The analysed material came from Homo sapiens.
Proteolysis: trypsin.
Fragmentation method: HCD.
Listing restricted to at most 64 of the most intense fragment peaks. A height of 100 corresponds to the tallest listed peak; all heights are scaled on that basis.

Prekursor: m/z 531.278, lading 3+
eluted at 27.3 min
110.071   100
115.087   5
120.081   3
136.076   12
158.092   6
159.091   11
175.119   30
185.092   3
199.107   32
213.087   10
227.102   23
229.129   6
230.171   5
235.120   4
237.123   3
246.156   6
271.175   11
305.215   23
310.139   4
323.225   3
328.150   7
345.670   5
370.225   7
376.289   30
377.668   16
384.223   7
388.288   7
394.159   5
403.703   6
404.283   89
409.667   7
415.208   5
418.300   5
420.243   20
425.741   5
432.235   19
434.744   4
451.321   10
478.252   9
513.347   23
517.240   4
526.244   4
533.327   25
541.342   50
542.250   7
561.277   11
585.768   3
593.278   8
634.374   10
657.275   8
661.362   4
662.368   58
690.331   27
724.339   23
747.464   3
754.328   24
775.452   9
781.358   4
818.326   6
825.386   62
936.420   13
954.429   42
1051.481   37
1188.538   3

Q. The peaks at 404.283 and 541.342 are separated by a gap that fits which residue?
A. A difference of 137.059 is observed; it matches histidine (H), residue mass 137.059.

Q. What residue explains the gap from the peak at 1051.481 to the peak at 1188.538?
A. Between the peaks lies a gap of 137.057, matching histidine (H), for which the residue mass is 137.059.

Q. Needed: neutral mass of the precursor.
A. The calculation (m/z − 1.00728) × 3 returns 1590.812 Da.

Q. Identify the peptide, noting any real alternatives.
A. [+304.2071]-VHPETYEWAR (confidence 99%)

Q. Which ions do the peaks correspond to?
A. y1 175.119, y2 246.156, y3 432.235, y4 561.277, y5 724.339, y6 825.386, y7 954.429, y8 1051.481, y8 2+ 526.244, y9 1188.538, b1 404.283, b2 541.342, b2 2+ 271.175, b4 2+ 384.223, b5 2+ 434.744, y1-NH3 158.092, y2-NH3 229.129, y3-NH3 415.208, y7-H2O 936.420, y8-H2O 2+ 517.240, y9-H2O 2+ 585.768, b5-H2O 2+ 425.741, a1 376.289, a2 513.347, PE-CO internal 199.107, PE internal 227.102, HP internal 235.120, PET-H2O internal 310.139, PET internal 328.150, ETY internal 394.159, immonium H 110.071, immonium Y 136.076, immonium W 159.091, intact tag 305.215